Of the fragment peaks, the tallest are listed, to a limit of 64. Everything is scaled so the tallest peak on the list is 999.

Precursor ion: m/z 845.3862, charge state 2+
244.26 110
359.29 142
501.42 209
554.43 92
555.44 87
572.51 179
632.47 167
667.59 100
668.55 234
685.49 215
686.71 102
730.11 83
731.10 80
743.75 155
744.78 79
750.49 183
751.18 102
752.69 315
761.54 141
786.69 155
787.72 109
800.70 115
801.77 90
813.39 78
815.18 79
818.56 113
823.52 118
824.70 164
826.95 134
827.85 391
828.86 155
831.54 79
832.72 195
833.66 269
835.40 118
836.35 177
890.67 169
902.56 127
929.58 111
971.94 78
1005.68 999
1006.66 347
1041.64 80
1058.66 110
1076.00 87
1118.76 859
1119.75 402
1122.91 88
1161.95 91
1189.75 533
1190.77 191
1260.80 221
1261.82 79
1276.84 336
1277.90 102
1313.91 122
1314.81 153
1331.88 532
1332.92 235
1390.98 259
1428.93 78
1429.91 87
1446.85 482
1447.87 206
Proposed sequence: DALNSAIDEEMAADPK (99%)
Molecular formula: C69H112N18O29S
Calculated mass: 1688.7563 Da
Share of listed intensity explained: 69%
Backbone bonds with an ion: 12 of 15
Observed mass: 1688.758 Da
Order taken from the database: D1-A2, M11-A12, P15-K16
Matched peaks: 244.26 (y2), 359.29 (y3), 501.42 (b5 or y5), 554.43 (b6-H2O), 572.51 (b6), 632.47 (y6), 667.59 (b7-H2O), 668.55 (b7-NH3), 685.49 (b7), 752.69 (y14++), 761.54 (y7), 800.70 (b8), 890.67 (y8), 929.58 (b9), 1005.68 (y9), 1006.66 (y9 isotope), 1041.64 (b10-NH3), 1058.66 (b10), 1118.76 (y10), 1119.75 (y10 isotope), 1189.75 (y11), 1190.77 (y11 isotope), 1260.80 (b12), 1261.82 (b12 isotope), 1276.84 (y12), 1277.90 (y12 isotope), 1314.81 (b13-NH3), 1331.88 (b13), 1332.92 (b13 isotope), 1390.98 (y13), 1428.93 (b14-H2O), 1429.91 (b14-NH3), 1446.85 (b14), 1447.87 (b14 isotope)

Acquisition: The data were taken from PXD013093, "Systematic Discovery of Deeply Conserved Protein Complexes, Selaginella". The material is from Selaginella moellendorffii. Native extract in Tris/NaCl/NP40 buffer; SEC or triple-column ion exchange (PolyWax, PolyWax, PolyCAT) HPLC fractionation; SP3 or ultrafiltration buffer exchange, reduction/alkylation, trypsin digest, C18 desalting; 75 min data-dependent LC-MS/MS on Orbitrap Fusion/Lumos. The digesting enzyme was trypsin. These spectra were measured on Orbitrap Fusion Lumos. Expect fragment mass errors of up to 0.5 m/z.